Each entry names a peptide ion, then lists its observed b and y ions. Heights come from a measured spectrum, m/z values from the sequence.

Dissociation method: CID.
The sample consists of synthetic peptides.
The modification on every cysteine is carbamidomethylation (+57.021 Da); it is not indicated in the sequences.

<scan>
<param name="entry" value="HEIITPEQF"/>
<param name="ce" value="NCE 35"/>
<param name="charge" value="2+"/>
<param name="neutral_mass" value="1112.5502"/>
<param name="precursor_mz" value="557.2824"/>
<mz_array>166.086 247.142 267.109 294.145 346.192 380.193 410.714 423.187 474.743 493.277 520.240 594.325 621.288 691.377 734.372 820.420 847.456 948.479 976.499</mz_array>
<intensity_array>0.05 0.01 0.01 0.09 0.01 0.04 0.16 0.01 0.58 0.41 0.66 1.00 0.29 0.01 0.03 0.21 0.01 0.24 0.01</intensity_array>
<ann>"y1" "b4²⁺" "b2" "y2" "b6²⁺" "b3" "b7²⁺" "y3" "b8²⁺" "b4" "y4" "b5" "y5" "b6" "y6" "b7" "y7" "b8" "y8"</ann>
</scan>

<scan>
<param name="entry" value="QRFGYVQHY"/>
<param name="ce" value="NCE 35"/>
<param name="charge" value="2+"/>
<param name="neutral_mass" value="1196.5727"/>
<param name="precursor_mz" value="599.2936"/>
<mz_array>182.081 245.132 285.167 319.140 355.169 376.198 383.680 432.235 440.227 447.199 457.214 489.257 508.757 535.264 546.267 652.320 709.330 751.389 766.352 879.447 913.420 1016.506 1069.521</mz_array>
<intensity_array>0.01 0.01 0.04 0.40 0.01 0.02 0.01 0.01 0.05 0.05 0.01 0.02 0.71 0.02 0.08 0.11 0.02 0.30 0.03 1.00 0.09 0.02 0.01</intensity_array>
<ann>"y1" "b4²⁺" "b2" "y2" "y5²⁺" "b6²⁺" "y6²⁺" "b3" "b7²⁺" "y3" "y7²⁺" "b4" "b8²⁺" "y8²⁺" "y4" "b5" "y5" "b6" "y6" "b7" "y7" "b8" "y8"</ann>
</scan>

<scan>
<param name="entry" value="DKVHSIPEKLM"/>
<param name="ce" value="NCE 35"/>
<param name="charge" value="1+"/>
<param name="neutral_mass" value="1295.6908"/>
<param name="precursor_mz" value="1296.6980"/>
<mz_array>391.237 480.257 520.280 567.289 617.333 680.373 730.417 777.425 817.449 906.468 954.508 1034.563 1053.576 1147.647 1181.671</mz_array>
<intensity_array>0.01 0.04 0.01 0.03 0.28 1.00 0.09 0.02 0.09 0.14 0.26 0.27 0.10 0.50 0.44</intensity_array>
<ann>"y3" "b4" "y4" "b5" "y5" "b6" "y6" "b7" "y7" "b8" "y8" "b9" "y9" "b10" "y10"</ann>
</scan>

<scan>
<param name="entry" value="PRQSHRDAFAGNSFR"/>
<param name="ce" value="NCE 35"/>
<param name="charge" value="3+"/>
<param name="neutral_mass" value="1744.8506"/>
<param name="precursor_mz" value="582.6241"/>
<mz_array>175.119 235.130 254.161 262.135 290.646 303.659 322.187 326.164 381.710 382.220 409.219 435.217 439.223 469.252 474.742 492.730 523.262 548.276 580.284 606.311 612.305 639.310 651.321 669.327 682.826 712.843 746.856 762.412 786.377 798.389 824.906 869.426 877.439 948.476 984.453 1492.704</mz_array>
<intensity_array>0.09 0.03 0.11 0.01 0.01 0.07 0.05 0.01 0.12 0.13 0.10 0.03 1.00 0.10 0.07 0.03 0.05 0.06 0.01 0.11 0.09 0.14 0.41 0.26 0.25 0.09 0.42 0.02 0.44 0.21 0.03 0.61 0.02 0.01 0.20 0.01</intensity_array>
<ann>"y1" "b4²⁺" "b2" "y4²⁺" "y5²⁺" "b5²⁺" "y2" "y6²⁺" "b6²⁺" "b3" "y3" "y8²⁺" "b7²⁺" "b4" "b8²⁺" "y9²⁺" "y4" "b9²⁺" "y5" "b5" "b11²⁺" "y11²⁺" "y6" "b12²⁺" "y12²⁺" "b13²⁺" "y13²⁺" "b6" "b14²⁺" "y7" "y14²⁺" "y8" "b7" "b8" "y9" "y13"</ann>
</scan>

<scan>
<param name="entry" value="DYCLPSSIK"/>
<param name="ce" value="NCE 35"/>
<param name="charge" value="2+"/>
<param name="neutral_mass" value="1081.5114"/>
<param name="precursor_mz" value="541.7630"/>
<mz_array>260.197 266.160 279.098 347.229 402.718 434.261 439.128 484.250 531.314 552.212 644.398 649.265 736.297 804.428 823.329 936.413 967.492</mz_array>
<intensity_array>0.04 0.01 0.26 0.03 0.30 0.13 0.50 0.08 0.89 0.13 0.57 0.09 0.03 1.00 0.12 0.14 0.01</intensity_array>
<ann>"y2" "y5²⁺" "b2" "y3" "y7²⁺" "y4" "b3" "y8²⁺" "y5" "b4" "y6" "b5" "b6" "y7" "b7" "b8" "y8"</ann>
</scan>

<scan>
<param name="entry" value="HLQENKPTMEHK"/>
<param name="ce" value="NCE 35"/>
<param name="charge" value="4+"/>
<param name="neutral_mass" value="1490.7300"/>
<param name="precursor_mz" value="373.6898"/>
<mz_array>126.079 138.410 142.589 147.113 182.090 190.108 207.111 215.772 248.123 250.801 251.150 254.629 272.631 283.152 284.172 290.822 316.835 323.155 328.836 360.515 375.698 379.209 403.529 413.214 414.536 424.225 435.729 449.215 452.231 474.749 492.750 508.251 540.269 544.255 557.271 604.790 621.301 622.294 645.302 742.355 750.389 847.442 870.450 1079.530</mz_array>
<intensity_array>0.01 0.01 0.11 0.07 0.02 0.02 0.03 0.01 0.05 0.33 0.33 0.03 0.09 0.01 0.19 0.05 0.18 0.27 1.00 0.20 0.01 0.10 0.03 0.37 0.10 0.08 0.20 0.26 0.12 0.46 0.24 0.37 0.10 0.19 0.08 0.18 0.01 0.13 0.05 0.06 0.02 0.01 0.01 0.01</intensity_array>
<ann>"b2²⁺" "y3³⁺" "y2²⁺" "y1" "y4³⁺" "b3²⁺" "y3²⁺" "y5³⁺" "y6³⁺" "b6³⁺" "b2" "b4²⁺" "y4²⁺" "b7³⁺" "y2" "y7³⁺" "b8³⁺" "y5²⁺" "y8³⁺" "b9³⁺" "b6²⁺" "b3" "b10³⁺" "y3" "y10³⁺" "b7²⁺" "y7²⁺" "b11³⁺" "y11³⁺" "b8²⁺" "y8²⁺" "b4" "b9²⁺" "y4" "y9²⁺" "b10²⁺" "y10²⁺" "b5" "y5" "y6" "b6" "b7" "y7" "b9"</ann>
</scan>

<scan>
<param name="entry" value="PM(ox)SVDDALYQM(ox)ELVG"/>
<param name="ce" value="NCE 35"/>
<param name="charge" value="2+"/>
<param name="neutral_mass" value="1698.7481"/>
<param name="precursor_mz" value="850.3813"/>
<mz_array>245.095 288.192 332.127 417.234 431.196 546.223 564.270 661.250 692.328 732.287 855.392 968.476 1008.434 1039.513 1136.493 1154.540 1269.567 1283.528 1368.635 1412.571 1455.667 1525.655</mz_array>
<intensity_array>0.01 0.01 0.02 0.03 0.14 0.28 0.14 0.36 0.58 0.33 0.06 0.29 1.00 0.11 0.42 0.05 0.10 0.10 0.01 0.23 0.01 0.18</intensity_array>
<ann>"b2" "y3" "b3" "y4" "b4" "b5" "y5" "b6" "y6" "b7" "y7" "y8" "b9" "y9" "b10" "y10" "y11" "b11" "y12" "b12" "y13" "b13"</ann>
</scan>

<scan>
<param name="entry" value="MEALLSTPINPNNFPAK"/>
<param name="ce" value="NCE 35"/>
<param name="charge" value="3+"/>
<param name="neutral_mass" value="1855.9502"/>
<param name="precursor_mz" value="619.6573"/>
<mz_array>218.150 261.090 315.203 332.127 345.682 394.208 445.212 451.230 462.271 556.298 558.296 576.314 606.822 645.328 650.338 690.357 706.880 746.375 763.422 787.410 798.941 843.428 863.462 901.453 956.512 1014.537 1070.555 1111.589 1167.608 1281.651 1299.669</mz_array>
<intensity_array>0.01 0.18 0.17 0.17 0.03 1.00 0.22 0.75 0.16 0.80 0.55 0.36 0.19 0.11 0.11 0.13 0.17 0.25 0.18 0.85 0.59 0.03 0.12 0.38 0.13 0.02 0.10 0.02 0.04 0.01 0.01</intensity_array>
<ann>"y2" "b2" "y3" "b3" "y6²⁺" "y7²⁺" "b4" "y8²⁺" "y4" "y10²⁺" "b5" "y5" "y11²⁺" "b6" "y12²⁺" "y6" "y13²⁺" "b7" "y14²⁺" "y7" "y15²⁺" "b8" "y16²⁺" "y8" "b9" "y9" "b10" "y10" "b11" "b12" "y12"</ann>
</scan>

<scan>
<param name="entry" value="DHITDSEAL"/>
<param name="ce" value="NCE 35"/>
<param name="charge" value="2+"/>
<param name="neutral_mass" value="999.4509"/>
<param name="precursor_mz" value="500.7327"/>
<mz_array>203.139 234.116 253.093 291.630 332.182 335.146 366.177 399.667 419.214 435.185 467.225 534.241 582.252 635.288 669.284 748.372 798.326 869.364</mz_array>
<intensity_array>0.15 0.01 0.01 0.01 0.02 0.01 0.01 0.07 0.02 1.00 0.04 0.02 0.03 0.01 0.04 0.01 0.42 0.95</intensity_array>
<ann>"y2" "b4²⁺" "b2" "b5²⁺" "y3" "b6²⁺" "b3" "b7²⁺" "y4" "b8²⁺" "b4" "y5" "b5" "y6" "b6" "y7" "b7" "b8"</ann>
</scan>

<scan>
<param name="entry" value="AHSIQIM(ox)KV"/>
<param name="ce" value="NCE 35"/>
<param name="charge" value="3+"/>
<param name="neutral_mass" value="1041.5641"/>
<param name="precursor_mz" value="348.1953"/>
<mz_array>105.055 118.086 197.112 205.113 209.103 246.181 253.654 269.143 296.135 317.683 325.685 374.225 393.217 399.202 409.219 417.741 463.250 486.271 506.301 537.278 634.359 650.362 797.397</mz_array>
<intensity_array>0.01 0.02 0.04 0.02 0.03 0.24 0.18 0.82 0.02 0.19 0.24 0.02 0.63 0.04 0.32 0.01 0.08 0.01 1.00 0.29 0.01 0.01 0.01</intensity_array>
<ann>"b2²⁺" "y1" "y3²⁺" "b4²⁺" "b2" "y2" "y4²⁺" "b5²⁺" "b3" "y5²⁺" "b6²⁺" "y6²⁺" "y3" "b7²⁺" "b4" "y7²⁺" "b8²⁺" "y8²⁺" "y4" "b5" "y5" "b6" "b7"</ann>
</scan>